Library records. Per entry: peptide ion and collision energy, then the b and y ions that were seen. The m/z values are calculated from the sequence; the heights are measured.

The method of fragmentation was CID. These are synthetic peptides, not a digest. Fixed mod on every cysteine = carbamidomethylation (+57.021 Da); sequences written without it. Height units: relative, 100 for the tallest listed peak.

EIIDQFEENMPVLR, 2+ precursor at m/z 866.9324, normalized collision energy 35
484.3242 ... 100 y_4
1249.5405 ... 53 b_10
858.4502 ... 44 y_7
1134.5612 ... 33 y_9
987.4928 ... 32 y_8
746.3719 ... 29 b_6
729.4076 ... 26 y_6
615.3647 ... 21 y_5
1377.6467 ... 20 y_11
1558.7457 ... 16 b_13
802.4111 ... 13 y_13²⁺
1262.6198 ... 11 y_10
1118.5000 ... 10 b_9
1004.4571 ... 7 b_8
471.2449 ... 6 b_4
599.3035 ... 6 b_5
1445.6617 ... 6 b_12
689.3270 ... 5 y_11²⁺
288.2030 ... 4 y_2
1490.7308 ... 4 y_12
356.2180 ... 3 b_3
567.7842 ... 3 y_9²⁺
631.8135 ... 3 y_10²⁺
875.4146 ... 2 b_7

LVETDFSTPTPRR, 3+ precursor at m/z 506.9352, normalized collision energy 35
653.8229 ... 100 y_11²⁺
589.3016 ... 13 y_10²⁺
213.1598 ... 9 b_2
481.2643 ... 5 y_8²⁺
703.3572 ... 5 y_12²⁺
538.7778 ... 3 y_9²⁺
342.2024 ... 2 b_3
407.7301 ... 1 y_7²⁺

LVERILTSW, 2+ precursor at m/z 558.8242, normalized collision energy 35
724.4716 ... 100 b_6
393.1768 ... 47 y_3
825.5193 ... 46 b_7
205.0972 ... 41 y_1
912.5513 ... 40 b_8
292.1292 ... 37 y_2
904.4887 ... 24 y_7
611.3875 ... 11 b_5
506.2609 ... 7 y_4
213.1598 ... 5 b_2
498.3035 ... 5 b_4
775.4461 ... 5 y_6
306.1974 ... 4 b_5²⁺
456.7793 ... 4 b_8²⁺
619.3450 ... 3 y_5
342.2024 ... 2 b_3

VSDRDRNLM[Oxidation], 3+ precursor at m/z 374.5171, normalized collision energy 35
511.7378 ... 100 y_8²⁺
478.7491 ... 35 b_8²⁺
468.2218 ... 19 y_7²⁺
166.0532 ... 6 y_1
332.6578 ... 3 y_5²⁺
187.1077 ... 2 b_2
410.7083 ... 2 y_6²⁺
422.2070 ... 2 b_7²⁺
279.1373 ... 1 y_2

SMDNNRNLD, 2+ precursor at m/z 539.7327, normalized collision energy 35
473.2140 ... 100 b_8²⁺
860.3857 ... 41 y_7
832.3366 ... 12 b_7
496.2167 ... 9 y_8²⁺
718.2937 ... 9 b_6
219.0798 ... 8 b_2
517.2729 ... 8 y_4
247.1288 ... 7 y_2
334.1067 ... 7 b_3
430.6965 ... 7 y_7²⁺
631.3158 ... 7 y_5
745.3588 ... 7 y_6
416.6720 ... 4 b_7²⁺
448.1497 ... 4 b_4
361.1718 ... 3 y_3
562.1926 ... 2 b_5
945.4207 ... 2 b_8

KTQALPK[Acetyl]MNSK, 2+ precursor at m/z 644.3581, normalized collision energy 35
746.3865 ... 100 y_6
542.3297 ... 34 b_5
1159.6140 ... 31 y_10
930.5077 ... 20 y_8
859.4706 ... 17 y_7
1058.5663 ... 13 y_9
580.3106 ... 10 y_10²⁺
1141.6034 ... 9 b_10
479.2282 ... 7 y_4
529.7868 ... 7 y_9²⁺
940.5284 ... 7 b_8
230.1499 ... 5 b_2
809.4880 ... 5 b_7
348.1878 ... 4 y_3
430.2390 ... 4 y_7²⁺
571.3054 ... 4 b_10²⁺
1054.5714 ... 4 b_9
373.6969 ... 3 y_6²⁺
429.2456 ... 3 b_4
234.1448 ... 2 y_2
358.2085 ... 2 b_3

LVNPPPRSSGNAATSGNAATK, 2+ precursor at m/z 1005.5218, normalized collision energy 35
842.4241 ... 100 y_18²⁺
899.4456 ... 31 y_19²⁺
1261.6648 ... 13 b_13
932.4690 ... 10 b_20²⁺
793.8977 ... 9 y_17²⁺
881.9452 ... 9 b_19²⁺
1190.6277 ... 9 b_12
749.3788 ... 8 y_8
820.4159 ... 8 y_9
846.4266 ... 8 b_18²⁺
891.4531 ... 8 y_10
948.5261 ... 7 b_9
1762.8831 ... 7 b_19
1362.7124 ... 6 b_14
1449.7445 ... 6 b_15
1683.8409 ... 6 y_18
1691.8459 ... 6 b_18
648.3311 ... 5 y_7
1586.7881 ... 5 y_17
561.2991 ... 4 y_6
1119.5906 ... 4 b_11
1620.8088 ... 4 b_17
390.2347 ... 3 y_4
504.2776 ... 3 y_5
1236.5815 ... 3 y_14
1489.7354 ... 3 y_16
1506.7660 ... 3 b_16
319.1976 ... 2 y_3
1149.5494 ... 2 y_13
327.2027 ... 1 b_3
745.3713 ... 1 y_16²⁺
774.4621 ... 1 b_7
810.9081 ... 1 b_17²⁺
861.4941 ... 1 b_8
1062.5175 ... 1 y_12
1863.9308 ... 1 b_20

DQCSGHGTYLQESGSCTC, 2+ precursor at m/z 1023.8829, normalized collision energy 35
1119.4524 ... 100 b_10
1376.5536 ... 87 b_12
1247.5110 ... 85 b_11
1006.3683 ... 81 b_9
928.3135 ... 63 y_8
934.8624 ... 53 b_17²⁺
671.2123 ... 44 y_6
800.2549 ... 42 y_7
1463.5856 ... 41 b_13
1041.3976 ... 31 y_9
1607.6390 ... 30 b_15
902.3402 ... 29 y_16²⁺
843.3050 ... 25 b_8
1204.4609 ... 21 y_10
1767.6697 ... 20 b_16
1520.6071 ... 18 b_14
440.1268 ... 17 y_3
584.1803 ... 15 y_5
804.3232 ... 11 b_15²⁺
966.3694 ... 11 y_17²⁺
685.2358 ... 9 b_6
884.3385 ... 9 b_16²⁺
1556.6105 ... 7 y_14
1643.6425 ... 7 y_15
527.1589 ... 6 y_4
1362.5300 ... 6 y_12
732.2964 ... 4 b_13²⁺
742.2573 ... 4 b_7
760.8072 ... 4 b_14²⁺
404.1234 ... 3 b_3
750.2981 ... 3 y_13²⁺
1499.5890 ... 3 y_13
491.1555 ... 2 b_4
1305.5085 ... 2 y_11
1803.6731 ... 2 y_16
1868.7174 ... 2 b_17
688.7804 ... 1 b_12²⁺
822.3249 ... 1 y_15²⁺

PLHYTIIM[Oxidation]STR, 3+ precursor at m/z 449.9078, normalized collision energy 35
510.2341 ... 100 y_4
312.1627 ... 64 y_5²⁺
363.1987 ... 59 y_3
725.3981 ... 54 b_6
623.3181 ... 50 y_5
419.2286 ... 39 y_7²⁺
511.2664 ... 29 b_4
493.2624 ... 18 b_8²⁺
255.6207 ... 16 y_4²⁺
612.3140 ... 16 b_5
306.6606 ... 15 b_5²⁺
368.7047 ... 9 y_6²⁺
500.7602 ... 9 y_8²⁺
736.4022 ... 9 y_6
838.4822 ... 9 b_7
569.2897 ... 6 y_9²⁺
175.1190 ... 5 y_1
211.1441 ... 5 b_2
276.1666 ... 5 y_2
348.2030 ... 4 b_3
625.8317 ... 4 y_10²⁺
536.7784 ... 3 b_9²⁺
587.3022 ... 2 b_10²⁺
837.4499 ... 2 y_7

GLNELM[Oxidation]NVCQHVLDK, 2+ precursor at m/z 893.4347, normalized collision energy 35
1112.5518 ... 100 y_9
1259.5872 ... 91 y_10
1411.6456 ... 79 b_12
899.4404 ... 72 y_7
808.3820 ... 60 y_13²⁺
611.3511 ... 47 y_5
998.5088 ... 44 y_8
1524.7297 ... 44 b_13
820.3820 ... 42 b_14²⁺
375.2238 ... 39 y_3
474.2922 ... 39 y_4
739.4097 ... 39 y_6
1312.5773 ... 32 b_11
686.8392 ... 26 y_11²⁺
1372.6711 ... 26 y_11
788.3607 ... 19 b_7
751.3605 ... 18 y_12²⁺
414.1983 ... 16 b_4
527.2824 ... 14 b_5
762.8685 ... 14 b_13²⁺
1047.4598 ... 14 b_9
1639.7567 ... 14 b_14
674.3178 ... 12 b_6
1175.5183 ... 11 b_10
262.1397 ... 9 y_2
499.7580 ... 9 y_8²⁺
656.7923 ... 9 b_11²⁺
864.9240 ... 9 y_14²⁺
556.7795 ... 5 y_9²⁺
706.3265 ... 5 b_12²⁺
630.2972 ... 4 y_10²⁺
1501.7137 ... 4 y_12